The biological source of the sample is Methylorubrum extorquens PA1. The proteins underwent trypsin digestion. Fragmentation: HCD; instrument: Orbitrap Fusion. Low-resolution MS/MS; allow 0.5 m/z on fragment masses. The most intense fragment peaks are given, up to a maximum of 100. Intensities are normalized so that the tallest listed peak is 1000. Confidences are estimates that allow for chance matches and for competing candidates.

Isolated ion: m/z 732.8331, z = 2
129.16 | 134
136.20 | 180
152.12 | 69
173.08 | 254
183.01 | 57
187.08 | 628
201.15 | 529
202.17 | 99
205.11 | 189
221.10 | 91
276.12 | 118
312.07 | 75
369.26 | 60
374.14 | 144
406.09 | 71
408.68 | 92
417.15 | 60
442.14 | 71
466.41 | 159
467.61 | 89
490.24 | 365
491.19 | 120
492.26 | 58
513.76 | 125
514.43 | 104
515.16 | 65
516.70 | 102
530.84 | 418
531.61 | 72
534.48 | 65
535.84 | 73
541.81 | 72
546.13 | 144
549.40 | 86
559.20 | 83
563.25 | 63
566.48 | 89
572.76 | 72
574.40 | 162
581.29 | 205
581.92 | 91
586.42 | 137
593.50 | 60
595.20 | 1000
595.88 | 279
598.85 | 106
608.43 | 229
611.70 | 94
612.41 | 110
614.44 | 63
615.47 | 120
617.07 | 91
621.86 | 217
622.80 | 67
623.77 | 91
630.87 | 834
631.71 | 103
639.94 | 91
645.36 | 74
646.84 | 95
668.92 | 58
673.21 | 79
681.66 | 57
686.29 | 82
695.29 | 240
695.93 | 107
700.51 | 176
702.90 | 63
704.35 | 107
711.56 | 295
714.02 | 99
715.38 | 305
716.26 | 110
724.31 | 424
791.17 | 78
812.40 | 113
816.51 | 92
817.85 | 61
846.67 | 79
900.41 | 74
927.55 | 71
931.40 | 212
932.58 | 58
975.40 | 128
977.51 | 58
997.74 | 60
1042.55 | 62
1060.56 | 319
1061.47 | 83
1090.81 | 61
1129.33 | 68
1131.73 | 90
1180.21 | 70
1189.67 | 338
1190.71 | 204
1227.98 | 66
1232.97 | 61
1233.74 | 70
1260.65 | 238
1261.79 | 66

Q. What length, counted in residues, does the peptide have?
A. Residue count: 14.

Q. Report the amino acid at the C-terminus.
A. Glycine, written G.

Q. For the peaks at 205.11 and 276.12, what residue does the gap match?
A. The two peaks differ by 71.01; this matches alanine (A), residue mass 71.04.

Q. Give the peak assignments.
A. y2 +EG at 205.11, y3 +A at 276.12, y10 at 975.40, y11^2 +R at 566.48, b2 +YG at 221.10, b4 +IR at 490.24, b7 +PGA at 715.38, b8 +T at 816.51, b9 +D at 931.40, b9^2 at 466.41, b10 +E at 1060.56, b10^2 at 530.84, b11 +E at 1189.67, b11^2 at 595.20, b12 +A at 1260.65, b12^2 at 630.87, y2-H2O at 187.08, b10-H2O at 1042.55, p-H2O^2 at 724.31, b4 iso1 at 491.19, b7 iso1 at 716.26, b9 iso1 at 932.58, b10 iso1 at 1061.47, b11 iso1 at 1190.71, b12 iso1 at 1261.79

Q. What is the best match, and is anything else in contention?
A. YGIRPGATDEEAEG - 0.99